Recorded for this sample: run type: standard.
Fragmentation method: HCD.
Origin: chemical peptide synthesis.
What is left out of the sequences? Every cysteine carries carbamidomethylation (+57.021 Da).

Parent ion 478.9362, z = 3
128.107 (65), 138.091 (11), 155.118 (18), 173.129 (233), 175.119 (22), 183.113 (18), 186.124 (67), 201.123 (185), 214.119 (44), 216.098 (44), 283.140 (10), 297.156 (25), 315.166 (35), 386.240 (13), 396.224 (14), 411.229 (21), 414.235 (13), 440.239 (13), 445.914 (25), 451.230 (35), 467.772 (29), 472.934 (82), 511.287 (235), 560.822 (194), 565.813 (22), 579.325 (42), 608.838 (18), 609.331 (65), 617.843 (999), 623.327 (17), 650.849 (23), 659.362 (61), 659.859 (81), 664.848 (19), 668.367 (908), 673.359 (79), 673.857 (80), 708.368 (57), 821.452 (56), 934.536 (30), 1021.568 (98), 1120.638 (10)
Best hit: VTNVSLLEKFER (confidence 99%)
PTMs: none | Elemental formula: C64H107N17O20 | Share of listed intensity explained: 91% | Observed mass: 1433.787 Da | Order not fixed by the main ion series: F10-E11
Labelled peaks:
m/z 175.119: y1+
m/z 451.230: y3+
m/z 579.325: y4+
m/z 708.368: y5+
m/z 821.452: y6+
m/z 411.229: y6++
m/z 934.536: y7+
m/z 467.772: y7++
m/z 1021.568: y8+
m/z 511.287: y8++
m/z 1120.638: y9+
m/z 560.822: y9++
m/z 617.843: y10++
m/z 668.367: y11++
m/z 445.914: y11+++
m/z 201.123: b2+
m/z 315.166: b3+
m/z 414.235: b4+
m/z 608.838: y10-H2O++
m/z 609.331: y10-NH3++
m/z 659.362: y11-H2O++
m/z 659.859: y11-NH3++
m/z 183.113: b2-H2O+
m/z 297.156: b3-H2O+
m/z 396.224: b4-H2O+
m/z 173.129: a2+
m/z 386.240: a4+
m/z 472.934: precursor-H2O+++
m/z 186.124: internal NV-CO
m/z 214.119: internal NV
m/z 216.098: internal TN